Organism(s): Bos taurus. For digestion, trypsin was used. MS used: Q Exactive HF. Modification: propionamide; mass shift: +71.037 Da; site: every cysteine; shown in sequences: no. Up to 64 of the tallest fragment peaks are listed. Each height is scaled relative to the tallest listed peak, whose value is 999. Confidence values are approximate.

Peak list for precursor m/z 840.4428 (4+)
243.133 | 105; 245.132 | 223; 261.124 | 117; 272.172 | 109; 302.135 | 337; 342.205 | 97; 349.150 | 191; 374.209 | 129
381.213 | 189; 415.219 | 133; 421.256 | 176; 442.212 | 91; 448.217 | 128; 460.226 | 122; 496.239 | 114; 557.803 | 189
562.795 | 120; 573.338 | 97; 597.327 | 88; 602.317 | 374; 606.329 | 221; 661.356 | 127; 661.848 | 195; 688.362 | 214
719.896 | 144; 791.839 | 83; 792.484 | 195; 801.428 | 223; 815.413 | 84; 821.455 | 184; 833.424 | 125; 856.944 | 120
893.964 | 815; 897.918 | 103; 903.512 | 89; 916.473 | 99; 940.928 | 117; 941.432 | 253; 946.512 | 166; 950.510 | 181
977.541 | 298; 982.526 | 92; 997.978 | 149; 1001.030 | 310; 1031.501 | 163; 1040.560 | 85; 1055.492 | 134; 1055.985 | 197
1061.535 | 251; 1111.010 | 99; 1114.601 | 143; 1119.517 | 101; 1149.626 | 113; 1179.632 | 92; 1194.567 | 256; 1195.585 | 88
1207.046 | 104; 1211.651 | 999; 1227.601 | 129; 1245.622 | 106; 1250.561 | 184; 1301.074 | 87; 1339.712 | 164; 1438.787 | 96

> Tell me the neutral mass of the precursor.
Multiplying (m/z − 1.00728) by 4 gives a neutral mass of 3357.742 Da.

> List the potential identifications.
MLSQPYLLDPSITLGQYVQPHGVSVVDFVR (0.99)

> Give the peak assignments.
1211.65 = y11; 893.96 = y16^2+; 602.32 = internal PYLLD; 1001.03 = y18^2+; 977.54 = y9; 1061.54 = b9; 801.43 = y14^2+; 245.13 = b2; 606.33 = y11^2+; 661.85 = y12-NH3^2+; 349.15 = internal GQY; 557.80 = y10^2+; 821.46 = y7; 950.51 = y17^2+; 421.26 = y3; 946.51 = b8; 1339.71 = y12; 719.90 = y13^2+; 1114.60 = y10; 1227.60 = b11-H2O; 374.21 = internal PYL; 448.22 = internal GQYV; 661.36 = y12-H2O^2+; 833.42 = b7; 460.23 = b4; 856.94 = y15-NH3^2+; 261.12 = internal PY; 1149.63 = y21^2+; 1245.62 = b11; 342.21 = internal LLD; 1438.79 = y13; 442.21 = b4-H2O; 597.33 = y11-H2O^2+; 815.41 = b7-H2O

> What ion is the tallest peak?
m/z 1211.651 = y11; the last 11 residues (PHGVSVVDFVR), charge 1+.

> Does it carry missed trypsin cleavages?
None present.

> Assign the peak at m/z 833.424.
Peak m/z 833.424 -> b7: the first 7 residues (MLSQPYL), charge 1+.

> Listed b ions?
b2, b4, b7, b8, b9 and b11.